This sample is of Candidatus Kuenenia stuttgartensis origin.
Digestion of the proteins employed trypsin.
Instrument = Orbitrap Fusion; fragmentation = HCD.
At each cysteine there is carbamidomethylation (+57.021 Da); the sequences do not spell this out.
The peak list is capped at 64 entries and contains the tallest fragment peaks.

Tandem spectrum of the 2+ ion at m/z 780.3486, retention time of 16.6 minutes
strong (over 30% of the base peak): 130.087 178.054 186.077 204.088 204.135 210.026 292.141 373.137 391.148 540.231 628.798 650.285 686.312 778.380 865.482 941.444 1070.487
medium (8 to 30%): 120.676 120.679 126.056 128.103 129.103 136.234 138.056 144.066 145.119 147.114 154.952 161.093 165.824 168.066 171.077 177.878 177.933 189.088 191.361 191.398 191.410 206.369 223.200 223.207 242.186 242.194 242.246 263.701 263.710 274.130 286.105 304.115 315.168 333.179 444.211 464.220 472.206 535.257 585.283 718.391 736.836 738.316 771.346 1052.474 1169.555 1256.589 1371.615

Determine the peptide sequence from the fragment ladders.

A neutral mass of 1558.683 Da follows from the precursor at m/z 780.3486 with charge 2+.

y fragments, read from the C-terminus, starting with one water and one proton (19.018):
y1 147.114: +128.096 = K
y2 204.135: +57.021 = G
y3 333.179: +129.044 = E
y4 464.220: +131.041 = M
y5 535.257: +71.037 = A
y6 650.285: +115.028 = D
y7 778.380: +128.095 = K
y8 941.444: +163.064 = Y
y9 1070.487: +129.043 = E
y10 1169.555: +99.068 = V
y11 1256.589: +87.034 = S
y12 1371.615: +115.026 = D
Last y ion to whole peptide (MH+): 188.07 = possibly G + M, or S + T (order not shown)

b series read N-terminus first; origin at a proton (1.007):
b2 189.088: +188.081 = possibly G + M, or S + T (order not shown)
b3 304.115: +115.027 = D
b4 391.148: +87.033 = S

Sequence with mass gaps: [gap 188.081]DSVEYKDAMEGK.

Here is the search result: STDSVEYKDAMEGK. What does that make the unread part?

ST accounts for the 188.081 gap (calc. 188.080).
Calculated mass 1558.682 Da; observed 1558.683 Da.

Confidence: confident, 99%
Assignments: 1070.487 y9, 941.444 y8, 204.135 y2, 778.380 y7, 540.231 b10-NH3^2+, 650.285 y6, 373.137 b4-H2O, 130.087 y1-NH3, 391.148 b4, 686.312 y12^2+, 628.798 y11^2+, 189.088 b2, 286.105 b3-H2O, 535.257 y5, 129.103 y1-H2O, 1371.615 y12, 1169.555 y10, 472.206 b5-H2O, 333.179 y3, 1052.474 y9-H2O, 315.168 y3-H2O, 1256.589 y11, 771.346 prec-H2O^2+, 304.115 b3, 161.093 a2, 736.836 y13^2+, 147.114 y1, 585.283 y10^2+, 171.077 b2-H2O, 464.220 y4